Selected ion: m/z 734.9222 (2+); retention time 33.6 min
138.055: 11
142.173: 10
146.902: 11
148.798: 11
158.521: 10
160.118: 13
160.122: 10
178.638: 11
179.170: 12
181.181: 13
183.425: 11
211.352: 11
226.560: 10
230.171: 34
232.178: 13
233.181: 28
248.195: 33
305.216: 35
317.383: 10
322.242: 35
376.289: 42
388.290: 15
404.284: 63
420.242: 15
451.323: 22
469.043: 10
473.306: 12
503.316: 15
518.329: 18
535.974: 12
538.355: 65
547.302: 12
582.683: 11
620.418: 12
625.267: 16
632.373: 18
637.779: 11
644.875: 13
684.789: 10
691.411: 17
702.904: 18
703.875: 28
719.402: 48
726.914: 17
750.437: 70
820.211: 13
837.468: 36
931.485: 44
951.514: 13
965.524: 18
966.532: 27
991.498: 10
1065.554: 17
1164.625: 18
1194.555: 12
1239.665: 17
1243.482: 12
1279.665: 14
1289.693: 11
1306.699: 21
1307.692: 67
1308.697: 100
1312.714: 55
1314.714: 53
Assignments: 451.323: y1, 538.355: y2, 750.437: y4, 837.468: y5, 951.514: y6, 1065.554: y7, 404.284: b1, 518.329: b2, 632.373: b3, 719.402: b4, 931.485: b6, 376.289: a1, 691.411: a4, 305.216: whole tag
Sequence: (tmtpro)-VNNSPDSK(tmtpro)
Probability: 0.99
Molecular formula: C50[13C]14H107N13[15N]4O21; Explained intensity: 34%; Cleavages seen: 6 of 7; Protein: Intraflagellar transport protein 140 homolog (Ift140, E9PY46); Organism: Mus musculus

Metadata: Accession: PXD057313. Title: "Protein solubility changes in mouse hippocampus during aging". Biological source: Mus musculus. Conditions of this sample: run type: fraction series; material: hippocampus; fraction: 40. The proteins had been digested by trypsin. The instrument in this experiment was Orbitrap Exploris 480; ions were fragmented by HCD.